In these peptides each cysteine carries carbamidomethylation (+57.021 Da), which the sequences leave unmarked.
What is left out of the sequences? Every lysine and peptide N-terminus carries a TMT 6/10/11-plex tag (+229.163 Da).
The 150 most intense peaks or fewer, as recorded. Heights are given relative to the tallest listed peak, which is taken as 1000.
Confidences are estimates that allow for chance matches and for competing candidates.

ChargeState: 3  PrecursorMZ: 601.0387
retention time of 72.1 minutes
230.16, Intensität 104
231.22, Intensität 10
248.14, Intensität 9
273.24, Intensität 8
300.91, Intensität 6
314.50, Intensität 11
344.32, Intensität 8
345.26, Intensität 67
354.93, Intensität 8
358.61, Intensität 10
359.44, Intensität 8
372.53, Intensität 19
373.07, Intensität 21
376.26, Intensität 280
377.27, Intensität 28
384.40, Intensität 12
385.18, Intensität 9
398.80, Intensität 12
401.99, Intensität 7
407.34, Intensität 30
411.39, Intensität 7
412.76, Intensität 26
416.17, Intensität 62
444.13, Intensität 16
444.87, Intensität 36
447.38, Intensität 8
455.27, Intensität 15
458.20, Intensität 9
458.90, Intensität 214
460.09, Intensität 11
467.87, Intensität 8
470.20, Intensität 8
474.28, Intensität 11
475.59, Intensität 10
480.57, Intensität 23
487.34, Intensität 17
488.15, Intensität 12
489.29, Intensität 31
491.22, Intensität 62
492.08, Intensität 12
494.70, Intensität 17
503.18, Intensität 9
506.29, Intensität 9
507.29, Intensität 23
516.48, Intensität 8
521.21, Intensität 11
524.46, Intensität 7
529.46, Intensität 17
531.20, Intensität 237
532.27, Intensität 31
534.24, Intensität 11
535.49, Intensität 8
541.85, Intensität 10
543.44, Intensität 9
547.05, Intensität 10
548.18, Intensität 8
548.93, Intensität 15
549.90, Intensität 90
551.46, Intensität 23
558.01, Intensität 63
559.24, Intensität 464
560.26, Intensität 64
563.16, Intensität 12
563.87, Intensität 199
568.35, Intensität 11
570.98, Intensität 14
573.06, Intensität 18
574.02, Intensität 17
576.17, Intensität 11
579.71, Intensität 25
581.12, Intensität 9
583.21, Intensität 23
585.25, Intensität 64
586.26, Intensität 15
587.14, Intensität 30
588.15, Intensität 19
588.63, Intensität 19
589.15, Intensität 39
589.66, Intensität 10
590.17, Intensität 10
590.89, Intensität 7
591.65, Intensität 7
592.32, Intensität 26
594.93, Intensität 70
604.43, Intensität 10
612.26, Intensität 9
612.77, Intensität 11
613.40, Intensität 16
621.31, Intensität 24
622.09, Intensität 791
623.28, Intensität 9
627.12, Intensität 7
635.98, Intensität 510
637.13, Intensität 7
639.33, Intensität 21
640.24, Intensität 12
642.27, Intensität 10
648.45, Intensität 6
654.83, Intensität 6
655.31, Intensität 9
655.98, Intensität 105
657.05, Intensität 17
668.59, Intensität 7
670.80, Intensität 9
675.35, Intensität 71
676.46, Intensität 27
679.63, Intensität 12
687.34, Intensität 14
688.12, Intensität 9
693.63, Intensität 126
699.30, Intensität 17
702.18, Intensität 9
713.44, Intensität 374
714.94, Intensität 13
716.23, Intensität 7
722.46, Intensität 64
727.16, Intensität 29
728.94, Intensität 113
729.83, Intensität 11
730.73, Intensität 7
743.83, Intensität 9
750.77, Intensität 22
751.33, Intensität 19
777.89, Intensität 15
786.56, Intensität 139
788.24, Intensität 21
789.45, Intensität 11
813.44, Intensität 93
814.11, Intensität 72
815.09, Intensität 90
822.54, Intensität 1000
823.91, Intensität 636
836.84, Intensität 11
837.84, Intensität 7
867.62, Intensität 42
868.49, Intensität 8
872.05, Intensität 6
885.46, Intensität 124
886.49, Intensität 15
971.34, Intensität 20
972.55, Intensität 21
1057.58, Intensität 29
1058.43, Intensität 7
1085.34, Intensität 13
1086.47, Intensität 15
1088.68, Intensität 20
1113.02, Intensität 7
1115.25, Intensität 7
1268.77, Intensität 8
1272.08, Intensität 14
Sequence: DVDKPLAIDK (0.99)
Formula: C73[13C]12H144N15[15N]3O23; Theoretical neutral mass: 1800.0965 Da; Intensity explained: 41%; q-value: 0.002; Protein: Ankyrin-2 (Ank2, Q8C8R3); Protein positions: 2760-2769; Organism: Mus musculus; Neutral mass: 1800.094 Da; Residues the ladder does not order: V2-D3, A7-I8
Identified fragments: y1 376.26, y2 491.22, y4 675.35, y6 885.46, y7 2+ 622.09, y9 2+ 728.94, b1 345.26, b3 559.24, b4 2+ 458.90, b5 2+ 507.29, b6 2+ 563.87, b8 2+ 655.98, b9 2+ 713.44, a2 416.17, a3 531.20, y1 isotope 377.27, y2 isotope 492.08, b3 isotope 560.26, y4 isotope 676.46, y6 isotope 886.49

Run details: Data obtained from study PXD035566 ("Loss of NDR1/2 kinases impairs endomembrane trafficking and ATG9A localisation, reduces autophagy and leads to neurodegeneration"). Species of origin: Mus musculus. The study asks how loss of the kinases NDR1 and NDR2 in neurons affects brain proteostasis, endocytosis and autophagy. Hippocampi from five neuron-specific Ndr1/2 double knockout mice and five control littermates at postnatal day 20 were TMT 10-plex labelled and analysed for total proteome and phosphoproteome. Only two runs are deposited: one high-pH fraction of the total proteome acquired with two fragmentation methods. Sample conditions: strain: C57BL/6J background; material: hippocampus; time: postnatal day 20; extract: total proteome (phospho-enrichment flow-through), high-pH reversed-phase fraction; tmt mix: 5 control and 5 Ndr1/2 double knockout hippocampi; fraction: high-pH fraction 4. Protease: trypsin. Data were collected with CID fragmentation on Orbitrap Eclipse. Expect fragment mass errors of up to 0.5 m/z.